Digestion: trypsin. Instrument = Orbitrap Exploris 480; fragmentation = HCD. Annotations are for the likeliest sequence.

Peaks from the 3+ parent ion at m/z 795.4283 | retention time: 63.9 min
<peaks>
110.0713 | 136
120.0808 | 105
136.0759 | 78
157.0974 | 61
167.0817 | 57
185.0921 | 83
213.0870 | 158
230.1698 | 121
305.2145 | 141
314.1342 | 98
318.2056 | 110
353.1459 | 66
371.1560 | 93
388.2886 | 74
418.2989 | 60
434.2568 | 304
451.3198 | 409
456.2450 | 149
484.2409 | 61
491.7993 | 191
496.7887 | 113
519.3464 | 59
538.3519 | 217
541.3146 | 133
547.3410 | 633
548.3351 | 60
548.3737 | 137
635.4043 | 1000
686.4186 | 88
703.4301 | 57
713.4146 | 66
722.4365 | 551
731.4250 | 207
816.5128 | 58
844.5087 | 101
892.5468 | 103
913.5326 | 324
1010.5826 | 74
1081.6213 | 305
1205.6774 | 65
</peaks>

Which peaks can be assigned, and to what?
internal PS-CO 157.0974; internal PS-H2O 167.0817; internal PS 185.0921; internal PD 213.0870; whole tag 305.2145; internal PDT 314.1342; y3++ 318.2056; internal PDTG 371.1560; b1 434.2568; y1 451.3198; internal PDTGL 484.2409; a2 519.3464; y2 538.3519; b2 547.3410; y3 635.4043; a4 703.4301; b4-H2O 713.4146; y4 722.4365; b4 731.4250; a5 816.5128; b5 844.5087; y6 892.5468; b6-H3PO4 913.5326; b7-H3PO4 1010.5826; b8-H3PO4 1081.6213; y9 1205.6774

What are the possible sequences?
[TMTpro]-ELPSLS[Phospho]PAPDTGLSPSK[TMTpro] (0.99)

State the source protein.
Phosphatidylinositol 4-kinase beta (PI4KB, Q9UBF8), residues 253 to 269.

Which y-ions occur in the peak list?
y1, y2, y3, y4, y6 and y9.

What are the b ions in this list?
b1, b2, b4 and b5.